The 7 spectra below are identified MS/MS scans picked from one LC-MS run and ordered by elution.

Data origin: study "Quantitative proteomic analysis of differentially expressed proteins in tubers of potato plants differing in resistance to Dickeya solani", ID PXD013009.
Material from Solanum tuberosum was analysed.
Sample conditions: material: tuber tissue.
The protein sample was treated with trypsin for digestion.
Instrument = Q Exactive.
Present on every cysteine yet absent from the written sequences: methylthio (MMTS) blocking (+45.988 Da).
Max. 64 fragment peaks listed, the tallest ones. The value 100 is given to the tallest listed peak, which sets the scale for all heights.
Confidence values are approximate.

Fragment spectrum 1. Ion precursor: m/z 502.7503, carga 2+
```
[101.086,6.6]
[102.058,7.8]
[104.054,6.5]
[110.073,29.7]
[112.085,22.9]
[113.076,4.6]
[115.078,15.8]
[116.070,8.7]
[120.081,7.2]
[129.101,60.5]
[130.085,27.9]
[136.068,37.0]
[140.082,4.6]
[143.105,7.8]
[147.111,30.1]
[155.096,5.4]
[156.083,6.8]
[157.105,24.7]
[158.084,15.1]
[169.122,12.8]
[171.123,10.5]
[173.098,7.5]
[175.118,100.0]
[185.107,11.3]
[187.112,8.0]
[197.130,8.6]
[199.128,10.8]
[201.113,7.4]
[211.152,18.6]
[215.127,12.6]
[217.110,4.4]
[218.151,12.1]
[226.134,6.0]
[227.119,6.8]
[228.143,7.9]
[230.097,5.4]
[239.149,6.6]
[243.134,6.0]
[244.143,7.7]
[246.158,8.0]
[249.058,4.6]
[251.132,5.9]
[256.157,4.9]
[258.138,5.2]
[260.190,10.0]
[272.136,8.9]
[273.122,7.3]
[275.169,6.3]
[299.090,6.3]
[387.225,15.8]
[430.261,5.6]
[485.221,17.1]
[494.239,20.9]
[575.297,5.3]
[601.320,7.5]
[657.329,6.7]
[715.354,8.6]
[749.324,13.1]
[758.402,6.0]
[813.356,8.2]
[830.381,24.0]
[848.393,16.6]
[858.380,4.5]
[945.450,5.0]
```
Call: RVMDVNDR
Estimated probability: 99%
PTMs: none
Formula: C39H69N15O14S
Share of listed intensity explained: 31%
What each peak is:
m/z 175.118: y(1) +R
m/z 749.324: y(6)
m/z 848.393: y(7) +V
m/z 715.354: b(6)
m/z 830.381: b(7) +D
m/z 272.136: y(2)-H2O
m/z 273.122: y(2)-NH3
m/z 239.149: b(2)-NH3
m/z 485.221: b(4)-NH3
m/z 813.356: b(7)-NH3
m/z 494.239: prec-NH3(2+)
m/z 104.054: Imm-M
m/z 112.085: Imm-R-NH3

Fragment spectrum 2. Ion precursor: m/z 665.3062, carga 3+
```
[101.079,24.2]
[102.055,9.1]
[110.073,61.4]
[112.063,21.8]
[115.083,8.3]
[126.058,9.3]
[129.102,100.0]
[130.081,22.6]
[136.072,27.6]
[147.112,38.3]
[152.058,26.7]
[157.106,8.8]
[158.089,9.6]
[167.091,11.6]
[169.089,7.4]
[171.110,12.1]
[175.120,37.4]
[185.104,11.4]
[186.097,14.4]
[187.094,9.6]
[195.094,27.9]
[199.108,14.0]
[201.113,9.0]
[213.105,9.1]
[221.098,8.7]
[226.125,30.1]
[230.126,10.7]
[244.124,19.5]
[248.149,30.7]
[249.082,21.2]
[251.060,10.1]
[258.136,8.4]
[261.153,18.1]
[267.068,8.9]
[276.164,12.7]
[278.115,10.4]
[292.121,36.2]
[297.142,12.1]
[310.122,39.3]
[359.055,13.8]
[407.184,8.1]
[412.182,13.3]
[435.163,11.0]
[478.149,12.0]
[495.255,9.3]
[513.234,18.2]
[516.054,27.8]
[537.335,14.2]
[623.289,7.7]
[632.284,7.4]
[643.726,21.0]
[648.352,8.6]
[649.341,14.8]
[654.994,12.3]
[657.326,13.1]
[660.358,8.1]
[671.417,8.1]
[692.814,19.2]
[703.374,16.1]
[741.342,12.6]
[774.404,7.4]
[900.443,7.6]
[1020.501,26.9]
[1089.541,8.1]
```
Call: TPQADPPPDGEDAPKDDTK
Estimated probability: 90%
PTMs: none
Formula: C83H128N22O35
Share of listed intensity explained: 22%
What each peak is:
m/z 147.112: y(1) +K
m/z 703.374: y(6)
m/z 774.404: y(7) +A
m/z 692.814: y(13)(2+)
m/z 741.342: y(14)(2+) +P
m/z 199.108: b(2) +TP
m/z 513.234: b(5) +QAD
m/z 129.102: y(1)-H2O
m/z 171.110: a(2)
m/z 102.055: Imm-E

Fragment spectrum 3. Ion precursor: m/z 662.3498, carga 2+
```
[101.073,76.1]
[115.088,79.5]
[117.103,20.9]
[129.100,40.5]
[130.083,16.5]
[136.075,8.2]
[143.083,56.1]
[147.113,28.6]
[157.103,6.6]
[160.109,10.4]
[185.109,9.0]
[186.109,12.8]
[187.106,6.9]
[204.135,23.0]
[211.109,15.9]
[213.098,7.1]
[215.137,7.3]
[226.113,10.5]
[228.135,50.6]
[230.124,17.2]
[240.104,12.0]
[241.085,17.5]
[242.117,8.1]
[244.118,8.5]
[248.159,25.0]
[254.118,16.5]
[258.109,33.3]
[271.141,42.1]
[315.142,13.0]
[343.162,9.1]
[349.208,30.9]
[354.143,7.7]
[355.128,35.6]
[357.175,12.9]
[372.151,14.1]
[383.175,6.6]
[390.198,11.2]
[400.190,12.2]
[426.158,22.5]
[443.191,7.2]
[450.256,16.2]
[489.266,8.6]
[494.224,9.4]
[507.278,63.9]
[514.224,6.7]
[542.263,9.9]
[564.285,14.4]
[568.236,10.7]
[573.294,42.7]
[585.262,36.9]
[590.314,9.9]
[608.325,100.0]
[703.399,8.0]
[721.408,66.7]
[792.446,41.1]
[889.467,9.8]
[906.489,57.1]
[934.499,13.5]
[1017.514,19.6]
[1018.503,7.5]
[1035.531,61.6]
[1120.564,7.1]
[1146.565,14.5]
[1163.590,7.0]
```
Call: RTALTYLDGEGK
Estimated probability: 90%
PTMs: none
Formula: C57H94N16O20
Share of listed intensity explained: 7%
What each peak is:
m/z 147.113: y(1) +K
m/z 204.135: y(2) +G
m/z 390.198: y(4) +GE
m/z 934.499: b(8)
m/z 1120.564: b(10) +GE
m/z 187.106: y(2)-NH3
m/z 136.075: Imm-Y

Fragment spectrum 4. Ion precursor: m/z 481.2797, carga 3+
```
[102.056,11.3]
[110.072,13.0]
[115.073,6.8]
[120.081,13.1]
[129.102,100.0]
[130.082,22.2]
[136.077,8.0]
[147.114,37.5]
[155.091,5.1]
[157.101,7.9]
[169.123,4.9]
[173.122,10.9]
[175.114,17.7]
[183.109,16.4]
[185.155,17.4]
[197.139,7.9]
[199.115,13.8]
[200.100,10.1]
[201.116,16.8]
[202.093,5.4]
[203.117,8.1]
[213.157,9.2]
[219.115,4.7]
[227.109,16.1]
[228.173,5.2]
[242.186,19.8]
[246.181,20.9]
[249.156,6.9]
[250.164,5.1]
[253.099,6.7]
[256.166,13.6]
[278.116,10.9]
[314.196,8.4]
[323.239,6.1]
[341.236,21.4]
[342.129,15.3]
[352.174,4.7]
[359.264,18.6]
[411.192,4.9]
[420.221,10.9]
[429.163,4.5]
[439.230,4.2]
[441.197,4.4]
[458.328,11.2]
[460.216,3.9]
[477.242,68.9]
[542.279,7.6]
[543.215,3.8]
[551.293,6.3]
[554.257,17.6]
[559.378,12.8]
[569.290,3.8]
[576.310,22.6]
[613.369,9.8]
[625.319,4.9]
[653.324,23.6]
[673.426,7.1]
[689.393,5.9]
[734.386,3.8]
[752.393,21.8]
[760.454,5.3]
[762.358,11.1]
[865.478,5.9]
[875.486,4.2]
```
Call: LKVPEDSNTVLVK
Estimated probability: 99%
PTMs: none
Formula: C64H112N16O21
Share of listed intensity explained: 37%
What each peak is:
m/z 147.114: y(1) +K
m/z 246.181: y(2) +V
m/z 359.264: y(3) +L
m/z 458.328: y(4) +V
m/z 559.378: y(5) +T
m/z 673.426: y(6) +N
m/z 760.454: y(7) +S
m/z 875.486: y(8) +D
m/z 551.293: y(10)(2+) +PE
m/z 242.186: b(2) +LK
m/z 542.279: b(10)(2+)
m/z 129.102: y(1)-H2O
m/z 323.239: b(3)-H2O
m/z 752.393: b(7)-NH3
m/z 342.129: internal PED
m/z 429.163: internal PEDS
m/z 441.197: internal VPED
m/z 102.056: Imm-E

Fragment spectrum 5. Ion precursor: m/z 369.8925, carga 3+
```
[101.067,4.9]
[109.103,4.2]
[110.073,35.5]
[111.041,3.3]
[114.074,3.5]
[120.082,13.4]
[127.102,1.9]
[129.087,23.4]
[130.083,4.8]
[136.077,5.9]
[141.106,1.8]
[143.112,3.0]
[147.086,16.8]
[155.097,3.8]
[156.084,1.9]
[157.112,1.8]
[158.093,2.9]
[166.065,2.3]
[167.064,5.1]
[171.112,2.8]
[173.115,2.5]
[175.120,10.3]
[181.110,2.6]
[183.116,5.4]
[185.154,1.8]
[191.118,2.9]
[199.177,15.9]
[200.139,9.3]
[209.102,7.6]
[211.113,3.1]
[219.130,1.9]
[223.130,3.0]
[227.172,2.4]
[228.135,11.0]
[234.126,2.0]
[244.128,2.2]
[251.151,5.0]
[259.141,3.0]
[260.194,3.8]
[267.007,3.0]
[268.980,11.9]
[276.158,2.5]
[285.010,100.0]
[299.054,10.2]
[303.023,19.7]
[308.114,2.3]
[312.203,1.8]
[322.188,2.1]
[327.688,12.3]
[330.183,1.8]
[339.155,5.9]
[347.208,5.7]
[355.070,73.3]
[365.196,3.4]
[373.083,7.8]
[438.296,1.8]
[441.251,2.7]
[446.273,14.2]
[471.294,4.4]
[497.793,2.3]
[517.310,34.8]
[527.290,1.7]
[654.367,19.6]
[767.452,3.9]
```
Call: LLNLHAVATR
Estimated probability: 99%
PTMs: none
Formula: C49H86N16O13
Share of listed intensity explained: 29%
What each peak is:
m/z 175.120: y(1) +R
m/z 347.208: y(3) +AT
m/z 446.273: y(4) +V
m/z 517.310: y(5) +A
m/z 654.367: y(6) +H
m/z 327.688: y(6)(2+)
m/z 767.452: y(7) +L
m/z 441.251: y(8)(2+) +N
m/z 497.793: y(9)(2+) +L
m/z 227.172: b(2) +LL
m/z 158.093: y(1)-NH3
m/z 259.141: y(2)-NH3
m/z 199.177: a(2)
m/z 322.188: internal LHA
m/z 365.196: internal NLH
m/z 110.073: Imm-H

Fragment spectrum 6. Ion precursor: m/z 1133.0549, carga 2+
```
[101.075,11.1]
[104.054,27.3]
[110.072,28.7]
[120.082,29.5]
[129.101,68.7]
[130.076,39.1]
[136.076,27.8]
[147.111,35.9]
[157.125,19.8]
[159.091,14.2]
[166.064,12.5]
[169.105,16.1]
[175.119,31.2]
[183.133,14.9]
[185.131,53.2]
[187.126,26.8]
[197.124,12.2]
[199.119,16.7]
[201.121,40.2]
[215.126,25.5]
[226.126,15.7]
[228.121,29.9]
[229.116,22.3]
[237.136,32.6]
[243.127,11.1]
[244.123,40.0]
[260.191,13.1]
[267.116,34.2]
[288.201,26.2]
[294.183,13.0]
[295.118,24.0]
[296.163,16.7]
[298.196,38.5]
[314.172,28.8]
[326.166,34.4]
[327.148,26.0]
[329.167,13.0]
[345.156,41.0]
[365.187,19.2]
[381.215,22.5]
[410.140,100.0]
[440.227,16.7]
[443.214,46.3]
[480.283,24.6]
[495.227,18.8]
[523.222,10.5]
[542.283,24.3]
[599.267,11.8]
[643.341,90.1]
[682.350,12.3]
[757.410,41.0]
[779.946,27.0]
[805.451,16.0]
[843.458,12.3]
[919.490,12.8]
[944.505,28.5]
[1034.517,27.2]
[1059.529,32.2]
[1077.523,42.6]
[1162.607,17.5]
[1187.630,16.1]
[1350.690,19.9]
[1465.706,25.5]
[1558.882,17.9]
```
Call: GWTIENVDYKDTSIPEEIR
Estimated probability: 99%
PTMs: none
Formula: C100H153N25O35
Share of listed intensity explained: 23%
What each peak is:
m/z 175.119: y(1) +R
m/z 288.201: y(2) +I
m/z 643.341: y(5) +PEE
m/z 843.458: y(7) +SI
m/z 944.505: y(8) +T
m/z 1059.529: y(9) +D
m/z 1187.630: y(10) +K
m/z 1350.690: y(11) +Y
m/z 1465.706: y(12) +D
m/z 345.156: b(3) +GWT
m/z 327.148: b(3)-H2O
m/z 440.227: b(4)-H2O
m/z 136.076: Imm-Y
m/z 159.091: Imm-W

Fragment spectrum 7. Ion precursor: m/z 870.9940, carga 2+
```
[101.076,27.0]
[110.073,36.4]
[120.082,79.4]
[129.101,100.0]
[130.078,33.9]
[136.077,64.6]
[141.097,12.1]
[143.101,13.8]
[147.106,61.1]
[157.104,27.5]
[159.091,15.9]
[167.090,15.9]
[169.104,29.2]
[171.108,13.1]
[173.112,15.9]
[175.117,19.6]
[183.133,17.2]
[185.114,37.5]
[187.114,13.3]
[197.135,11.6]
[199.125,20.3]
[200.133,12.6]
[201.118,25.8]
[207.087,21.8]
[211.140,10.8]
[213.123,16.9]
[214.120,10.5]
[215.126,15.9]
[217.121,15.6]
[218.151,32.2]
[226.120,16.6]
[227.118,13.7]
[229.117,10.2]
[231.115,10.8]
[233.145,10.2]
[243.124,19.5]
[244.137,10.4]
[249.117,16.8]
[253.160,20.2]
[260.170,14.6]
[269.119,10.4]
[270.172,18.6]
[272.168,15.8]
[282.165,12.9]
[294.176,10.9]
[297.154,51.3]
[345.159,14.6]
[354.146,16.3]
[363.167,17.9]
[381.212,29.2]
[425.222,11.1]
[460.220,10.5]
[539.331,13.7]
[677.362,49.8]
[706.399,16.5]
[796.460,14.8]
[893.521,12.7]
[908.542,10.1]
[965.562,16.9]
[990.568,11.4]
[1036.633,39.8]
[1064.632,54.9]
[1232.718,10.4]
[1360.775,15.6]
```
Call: LRWPELIGVPAQYAK
Estimated probability: 90%
PTMs: none
Formula: C83H129N21O20
Share of listed intensity explained: 32%
What each peak is:
m/z 218.151: y(2) +AK
m/z 381.212: y(3) +Y
m/z 677.362: y(6) +PAQ
m/z 908.542: b(7)
m/z 965.562: b(8) +G
m/z 1064.632: b(9) +V
m/z 1232.718: b(11) +PA
m/z 1360.775: b(12) +Q
m/z 129.101: y(1)-H2O
m/z 1036.633: a(9)
m/z 363.167: internal AQY
m/z 460.220: internal PAQY
m/z 136.077: Imm-Y
m/z 159.091: Imm-W